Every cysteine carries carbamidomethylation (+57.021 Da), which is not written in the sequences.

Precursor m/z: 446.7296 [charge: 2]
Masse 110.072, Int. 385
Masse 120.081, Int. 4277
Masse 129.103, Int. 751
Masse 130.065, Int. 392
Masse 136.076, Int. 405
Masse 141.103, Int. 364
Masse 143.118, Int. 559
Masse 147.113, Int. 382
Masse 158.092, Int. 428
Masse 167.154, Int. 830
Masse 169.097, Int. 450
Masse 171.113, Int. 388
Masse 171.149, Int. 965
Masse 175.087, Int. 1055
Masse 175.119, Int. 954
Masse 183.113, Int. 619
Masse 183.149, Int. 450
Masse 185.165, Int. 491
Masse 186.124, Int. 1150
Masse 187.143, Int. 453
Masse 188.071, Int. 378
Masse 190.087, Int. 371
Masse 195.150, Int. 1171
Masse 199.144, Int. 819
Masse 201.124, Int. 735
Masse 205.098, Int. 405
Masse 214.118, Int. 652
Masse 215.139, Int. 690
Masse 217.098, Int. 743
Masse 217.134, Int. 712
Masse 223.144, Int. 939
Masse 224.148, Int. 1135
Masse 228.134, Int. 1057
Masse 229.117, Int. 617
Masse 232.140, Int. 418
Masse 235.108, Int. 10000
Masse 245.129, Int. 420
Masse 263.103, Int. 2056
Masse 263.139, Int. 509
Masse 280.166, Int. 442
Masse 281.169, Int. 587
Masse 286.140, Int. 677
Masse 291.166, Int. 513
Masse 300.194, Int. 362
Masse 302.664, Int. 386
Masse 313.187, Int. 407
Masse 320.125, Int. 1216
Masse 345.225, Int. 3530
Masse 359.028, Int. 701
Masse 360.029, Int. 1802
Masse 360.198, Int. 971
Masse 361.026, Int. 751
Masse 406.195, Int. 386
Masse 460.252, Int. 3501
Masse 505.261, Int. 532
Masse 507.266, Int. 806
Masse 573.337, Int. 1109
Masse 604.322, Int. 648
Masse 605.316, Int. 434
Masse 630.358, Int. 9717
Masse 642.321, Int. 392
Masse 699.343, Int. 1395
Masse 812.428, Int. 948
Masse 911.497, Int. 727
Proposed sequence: DFGIDLGR (0.99)
Chemical formula: C39H61N11O13; Theoretical neutral mass: 891.4450 Da; Matched intensity: 56%; Bond coverage: 6 of 7; Protein's organism: Saccharomyces cerevisiae; Neutral mass: 891.445 Da; Cleavage: one end was not made by the enzyme; Residues whose order the peaks leave open: D1-F2
Marked peaks:
- y1 +R, 175.119
- y2 +G, 232.140
- y3 +L, 345.225
- y4 +D, 460.252
- y5 +I, 573.337
- y6 +G, 630.358
- b2 +DF, 263.103
- b3 +G, 320.125
- y1-NH3, 158.092
- a2, 235.108
- internal GI-CO, 143.118
- internal GI, 171.113
- internal ID-CO, 201.124
- internal FG, 205.098
- internal ID, 229.117
- internal GID, 286.140
- imm F, 120.081

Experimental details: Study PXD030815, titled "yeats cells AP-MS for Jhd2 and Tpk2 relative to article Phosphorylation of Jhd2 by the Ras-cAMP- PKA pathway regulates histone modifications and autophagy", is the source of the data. Source species: Saccharomyces cerevisiae. Yeast grown in YPD to OD600 1.0; bead-beater lysis; anti-FLAG or IgG bead pull-down of tagged bait; on-bead reduction, alkylation, trypsin digestion; C18 desalting; nanoLC (PepMap C18, 70 min gradient) on Q Exactive HF, DDA; Proteome Discoverer search with phosphosites. Conditions of this sample: material: affinity-purified protein complexes from cell lysate; medium: YPD rich medium; time: grown to OD600 1.0; extract: anti-FLAG or IgG bead affinity purification, on-bead trypsin digest. The proteins were cleaved with trypsin. How were the spectra acquired? On Q Exactive HF, using HCD.